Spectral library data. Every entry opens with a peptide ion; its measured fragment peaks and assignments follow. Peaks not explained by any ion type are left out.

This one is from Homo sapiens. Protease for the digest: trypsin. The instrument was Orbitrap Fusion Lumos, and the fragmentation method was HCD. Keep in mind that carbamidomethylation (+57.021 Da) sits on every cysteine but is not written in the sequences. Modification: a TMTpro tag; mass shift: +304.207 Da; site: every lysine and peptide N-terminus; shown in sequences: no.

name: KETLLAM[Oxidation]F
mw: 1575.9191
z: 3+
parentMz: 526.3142
masses: [120.081, 166.086, 219.079, 249.123, 295.110, 305.214, 313.121, 320.160, 369.262, 384.158, 433.783, 475.301, 484.306, 504.981, 531.844, 540.849, 588.386, 597.391, 632.909, 706.425, 1080.691]
heights: [250, 81, 15, 180, 18, 17, 107, 49, 37, 16, 88, 100, 434, 69, 36, 999, 18, 787, 458, 13, 13]
assignment: ["F immonium", "y1", "int(AM[Oxidation])", "y2-CH4SO", "y2-H2O", "tag ion", "y2", "y3-CH4SO", "b1++", "y3", "b2++", "b3-H2O++", "b3++", "precursor-CH4SO+++", "b4-H2O++", "b4++", "b5-H2O++", "b5++", "b6++", "b7++", "b4"]
Reliability: 99%

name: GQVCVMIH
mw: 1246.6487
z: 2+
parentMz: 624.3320
masses: [110.071, 156.077, 251.150, 269.161, 305.214, 362.236, 400.201, 462.299, 490.294, 561.369, 589.363, 721.397, 749.393, 820.467, 848.461, 951.506, 979.502]
heights: [327, 999, 42, 200, 43, 37, 34, 26, 238, 34, 266, 38, 306, 52, 260, 20, 151]
assignment: ["H immonium", "y1", "y2-H2O", "y2", "tag ion", "b1", "y3", "a2", "b2", "a3", "b3", "a4", "b4", "a5", "b5", "a6", "b6"]
Reliability: 99%

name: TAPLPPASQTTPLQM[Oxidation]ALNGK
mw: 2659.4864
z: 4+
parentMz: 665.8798
masses: [191.085, 219.079, 266.149, 305.214, 339.202, 353.182, 406.262, 451.319, 477.299, 481.240, 486.238, 508.341, 574.351, 605.358, 614.374, 622.385, 646.370, 659.441, 687.436, 718.442, 735.468, 789.476, 806.505, 952.579, 953.533]
heights: [25, 28, 78, 56, 149, 41, 96, 264, 433, 52, 43, 320, 87, 80, 39, 381, 34, 231, 999, 27, 124, 36, 81, 26, 29]
assignment: ["int(M[Oxidation]A-CO)", "int(M[Oxidation]A)", "int(PPA)", "tag ion", "int(PLQ)", "int(PPAS)", "b1", "y1", "b2", "int(PPASQ)", "int(PLQM[Oxidation])", "y2", "b3", "y3-NH3", "y9-CH4SO++", "y3", "y9++", "a4", "b4", "y4-NH3", "y4", "y5-NH3", "y5", "b7", "y6"]
Reliability: 98%